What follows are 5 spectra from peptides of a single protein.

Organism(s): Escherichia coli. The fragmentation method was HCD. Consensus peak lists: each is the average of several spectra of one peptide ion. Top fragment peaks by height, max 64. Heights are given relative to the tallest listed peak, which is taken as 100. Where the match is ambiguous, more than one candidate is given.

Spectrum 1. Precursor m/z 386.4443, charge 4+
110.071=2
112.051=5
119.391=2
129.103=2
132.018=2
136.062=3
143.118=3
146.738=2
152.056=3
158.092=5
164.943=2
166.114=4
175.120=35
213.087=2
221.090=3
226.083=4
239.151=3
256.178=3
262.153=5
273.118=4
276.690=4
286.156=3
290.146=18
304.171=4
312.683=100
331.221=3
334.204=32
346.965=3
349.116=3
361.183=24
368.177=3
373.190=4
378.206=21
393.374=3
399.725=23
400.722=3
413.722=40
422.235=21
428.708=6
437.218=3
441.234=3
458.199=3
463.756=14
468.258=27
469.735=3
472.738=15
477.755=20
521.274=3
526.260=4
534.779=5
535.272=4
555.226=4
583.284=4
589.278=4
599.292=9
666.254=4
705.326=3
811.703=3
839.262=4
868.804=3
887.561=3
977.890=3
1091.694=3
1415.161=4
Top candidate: RVRPDMAQNNADR [0.99]
Fragment assignments: 175.120 y1, 290.146 y2, 361.183 y3, 589.278 y5, 256.178 b2, 312.683 b5(2+), 378.206 b6(2+), 413.722 b7(2+), 477.755 b8(2+), 534.779 b9(2+), 158.092 y1-NH3, 273.118 y2-NH3, 458.199 y4-NH3, 239.151 b2-NH3, 304.171 b5-NH3(2+), 526.260 b9-NH3(2+), 583.284 b10-NH3(2+), 213.087 int(PD), 468.258 int(VRPD), 535.272 b9(2+) isotope

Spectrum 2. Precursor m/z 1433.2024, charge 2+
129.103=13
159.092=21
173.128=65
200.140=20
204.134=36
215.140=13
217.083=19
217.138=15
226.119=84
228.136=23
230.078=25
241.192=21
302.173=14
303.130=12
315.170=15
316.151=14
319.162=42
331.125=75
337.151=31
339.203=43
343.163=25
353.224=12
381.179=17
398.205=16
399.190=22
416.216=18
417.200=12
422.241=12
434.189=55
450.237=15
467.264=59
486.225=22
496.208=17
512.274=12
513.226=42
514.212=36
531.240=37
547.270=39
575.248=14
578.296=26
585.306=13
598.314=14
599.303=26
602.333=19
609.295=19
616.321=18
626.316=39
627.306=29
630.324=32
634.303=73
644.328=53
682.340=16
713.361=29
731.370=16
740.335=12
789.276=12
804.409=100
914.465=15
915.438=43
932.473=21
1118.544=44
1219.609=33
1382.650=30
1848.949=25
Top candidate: SITDNLMLEPQLQYTWQGLSLDDGK [0.99]
Fragment assignments: 204.134 y2, 319.162 y3, 434.189 y4, 547.270 y5, 634.303 y6, 804.409 y8, 932.473 y9, 1118.544 y10, 1219.609 y11, 1382.650 y12, 1848.949 y16, 302.173 b3, 417.200 b4, 531.240 b5, 644.328 b6, 129.103 y1-H2O, 914.465 y9-H2O, 915.438 y9-NH3, 399.190 b4-H2O, 513.226 b5-H2O, 514.212 b5-NH3, 626.316 b6-H2O, 627.306 b6-NH3, 173.128 a2, 200.140 int(NL-CO), 215.140 int(IT), 217.083 int(TD), 226.119 int(PQ), 228.136 int(NL), 230.078 int(DN), 316.151 int(SLD), 331.125 int(TDN), 339.203 int(PQL), 343.163 int(DNL), 467.264 int(PQLQ), 630.324 int(PQLQY), 731.370 int(PQLQYT), 159.092 imm. W

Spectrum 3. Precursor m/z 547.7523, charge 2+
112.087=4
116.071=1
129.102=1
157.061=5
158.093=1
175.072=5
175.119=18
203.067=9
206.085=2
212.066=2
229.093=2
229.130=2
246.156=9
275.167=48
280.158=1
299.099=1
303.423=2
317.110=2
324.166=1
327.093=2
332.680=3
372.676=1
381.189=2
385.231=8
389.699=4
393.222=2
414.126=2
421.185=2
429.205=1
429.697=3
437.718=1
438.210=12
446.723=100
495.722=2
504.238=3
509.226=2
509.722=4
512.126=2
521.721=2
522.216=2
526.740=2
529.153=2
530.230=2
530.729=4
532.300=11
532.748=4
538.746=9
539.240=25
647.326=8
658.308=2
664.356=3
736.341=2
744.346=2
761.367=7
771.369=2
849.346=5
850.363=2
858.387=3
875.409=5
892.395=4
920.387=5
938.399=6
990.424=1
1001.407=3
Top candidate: SDNNDFRAR [0.99]
Fragment assignments: 175.119 y1, 246.156 y2, 275.167 y4(2+), 664.356 y5, 332.680 y5(2+), 389.699 y6(2+), 446.723 y7(2+), 504.238 y8(2+), 203.067 b2, 317.110 b3, 849.346 b7, 920.387 b8, 158.093 y1-NH3, 229.130 y2-NH3, 385.231 y3-NH3, 532.300 y4-NH3, 647.326 y5-NH3, 324.166 y5-NH3(2+), 761.367 y6-NH3, 381.189 y6-NH3(2+), 875.409 y7-NH3, 437.718 y7-H2O(2+), 438.210 y7-NH3(2+), 495.722 y8-NH3(2+), 299.099 b3-H2O, 414.126 b4-NH3, 529.153 b5-NH3, 175.072 a2, 892.395 a8, 538.746 p-H2O(2+), 539.240 p-NH3(2+), 229.093 int(NN), 112.087 imm. R-NH3, 850.363 b7 isotope

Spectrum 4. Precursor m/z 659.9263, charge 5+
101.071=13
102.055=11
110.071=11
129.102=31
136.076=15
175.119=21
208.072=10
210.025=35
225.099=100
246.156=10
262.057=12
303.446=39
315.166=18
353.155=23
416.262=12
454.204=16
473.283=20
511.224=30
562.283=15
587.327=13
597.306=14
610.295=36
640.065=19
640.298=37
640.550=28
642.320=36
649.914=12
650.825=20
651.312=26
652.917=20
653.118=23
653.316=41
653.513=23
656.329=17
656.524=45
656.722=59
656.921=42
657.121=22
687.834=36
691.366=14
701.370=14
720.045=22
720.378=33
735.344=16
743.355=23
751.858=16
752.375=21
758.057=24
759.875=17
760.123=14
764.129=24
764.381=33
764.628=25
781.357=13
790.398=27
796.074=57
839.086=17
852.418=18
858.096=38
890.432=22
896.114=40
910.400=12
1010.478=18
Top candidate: SHQTGVNGENNSVRLSIQGGHLGHDNNGGIAR [0.99]
Fragment assignments: 175.119 y1, 246.156 y2, 416.262 y4, 473.283 y5, 587.327 y6, 701.370 y7, 1010.478 y10, 562.283 y11(2+), 687.834 y14(2+), 751.858 y15(2+), 720.045 y21(3+), 758.057 y22(3+), 796.074 y23(3+), 839.086 y24(3+), 858.096 y25(3+), 896.114 y26(3+), 225.099 b2, 353.155 b3, 454.204 b4, 511.224 b5, 610.295 b6, 781.357 b8, 910.400 b9, 743.355 y15-NH3(2+), 656.329 p-H2O(5+), 656.524 p-NH3(5+), 101.071 imm. Q, 102.055 imm. E, 110.071 imm. H, 656.722 p-NH3(5+) isotope, 656.921 p-NH3(5+) 2nd isotope, 657.121 p-NH3(5+) 3rd isotope, 720.378 y21(3+) isotope

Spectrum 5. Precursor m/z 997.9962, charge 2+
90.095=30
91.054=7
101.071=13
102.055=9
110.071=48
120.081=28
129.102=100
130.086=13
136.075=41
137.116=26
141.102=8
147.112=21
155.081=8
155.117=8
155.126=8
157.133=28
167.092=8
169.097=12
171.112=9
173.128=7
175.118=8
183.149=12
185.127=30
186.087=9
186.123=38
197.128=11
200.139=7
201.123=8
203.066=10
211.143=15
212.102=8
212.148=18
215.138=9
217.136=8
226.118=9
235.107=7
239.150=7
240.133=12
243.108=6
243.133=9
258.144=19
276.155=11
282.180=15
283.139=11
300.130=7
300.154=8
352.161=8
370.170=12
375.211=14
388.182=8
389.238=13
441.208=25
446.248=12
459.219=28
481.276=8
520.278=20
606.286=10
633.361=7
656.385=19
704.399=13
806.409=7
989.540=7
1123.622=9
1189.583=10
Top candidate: SDGKAFSIGGGQADALMLEK [0.99]
Fragment assignments: 147.112 y1, 276.155 y2, 389.238 y3, 520.278 y4, 633.361 y5, 704.399 y6, 1189.583 y12, 203.066 b2, 388.182 b4, 459.219 b5, 606.286 b6, 806.409 b8, 129.102 y1-H2O, 130.086 y1-NH3, 258.144 y2-H2O, 370.170 b4-H2O, 441.208 b5-H2O, 243.108 int(GGQ), 300.130 int(GGGQ), 300.154 int(DAL), 101.071 imm. Q, 102.055 imm. E, 120.081 imm. F

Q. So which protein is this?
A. Antigen 43 (flu, P39180).

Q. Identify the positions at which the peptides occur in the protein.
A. SDGKAFSIGGGQADALMLEK (400-419), RVRPDMAQNNADR (614-626), SHQTGVNGENNSVRLSIQGGHLGHDNNGGIAR (732-763), SDNNDFRAR (855-863), SITDNLMLEPQLQYTWQGLSLDDGK (878-902).

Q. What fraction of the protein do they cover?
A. The peptides include 99 of the 1039 residues of the protein (10%).